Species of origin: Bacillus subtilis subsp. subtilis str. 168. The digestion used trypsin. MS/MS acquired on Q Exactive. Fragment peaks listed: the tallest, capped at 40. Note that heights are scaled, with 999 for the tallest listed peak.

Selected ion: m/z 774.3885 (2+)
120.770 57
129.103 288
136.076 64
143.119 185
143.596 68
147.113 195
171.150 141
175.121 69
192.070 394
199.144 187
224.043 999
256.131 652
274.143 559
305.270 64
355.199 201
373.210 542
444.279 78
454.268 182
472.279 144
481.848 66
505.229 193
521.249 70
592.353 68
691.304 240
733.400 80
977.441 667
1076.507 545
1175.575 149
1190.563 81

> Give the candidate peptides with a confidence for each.
SSVVVVGTQWGDEGK (0.99)

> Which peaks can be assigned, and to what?
129.103: y1-H2O | 147.113: y1 | 171.150: internal VV-CO | 199.144: internal VV | 256.131: b3-H2O | 274.143: b3 | 355.199: b4-H2O | 373.210: b4 | 454.268: b5-H2O | 472.279: b5 | 505.229: y5 | 691.304: y6 | 977.441: y9 | 1076.507: y10 | 1175.575: y11

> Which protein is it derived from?
Adenylosuccinate synthetase (purA, P29726), residues 2 to 16.

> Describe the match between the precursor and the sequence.
The error is -0.2 ppm, given a calculated m/z of 774.3886.

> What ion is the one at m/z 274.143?
Assignment for m/z 274.143: b3, i.e. the first 3 residues (SSV), charge 1+.